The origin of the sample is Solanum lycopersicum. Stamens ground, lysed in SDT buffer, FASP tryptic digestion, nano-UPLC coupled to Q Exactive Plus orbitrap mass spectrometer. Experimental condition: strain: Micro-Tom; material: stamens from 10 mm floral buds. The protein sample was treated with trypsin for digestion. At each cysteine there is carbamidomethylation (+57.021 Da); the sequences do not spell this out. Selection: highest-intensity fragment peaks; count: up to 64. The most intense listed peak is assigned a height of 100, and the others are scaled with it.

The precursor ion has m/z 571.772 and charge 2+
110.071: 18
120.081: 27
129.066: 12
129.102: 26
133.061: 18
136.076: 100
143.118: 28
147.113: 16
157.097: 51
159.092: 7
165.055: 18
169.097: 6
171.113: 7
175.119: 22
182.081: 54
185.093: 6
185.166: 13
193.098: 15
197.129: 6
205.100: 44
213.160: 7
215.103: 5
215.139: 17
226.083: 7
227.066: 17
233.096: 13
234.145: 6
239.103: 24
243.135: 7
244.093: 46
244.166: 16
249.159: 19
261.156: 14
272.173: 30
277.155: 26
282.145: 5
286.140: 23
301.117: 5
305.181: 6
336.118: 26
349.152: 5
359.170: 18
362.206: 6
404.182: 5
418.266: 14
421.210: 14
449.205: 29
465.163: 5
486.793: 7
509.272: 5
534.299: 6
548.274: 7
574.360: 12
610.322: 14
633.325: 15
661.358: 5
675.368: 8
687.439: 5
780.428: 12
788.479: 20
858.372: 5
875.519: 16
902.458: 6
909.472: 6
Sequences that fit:
- IGDYLVDQGY (0.99)
PTMs: none
Calculated mass: 1141.5292 Da
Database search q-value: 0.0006
Organism: Solanum lycopersicum
Order taken from the database: I1-G2, L5-V6, D7-Q8
Peak assignments:
ion	m/z
imm Y	136.076
y1	182.081
b4	449.205
a2	143.118
int. GDY	336.118
y2	239.103
b3	286.140
a4	421.210
b2	171.113
int. DQG	301.117
b6	661.358
y4-NH3	465.163
y3-H2O	349.152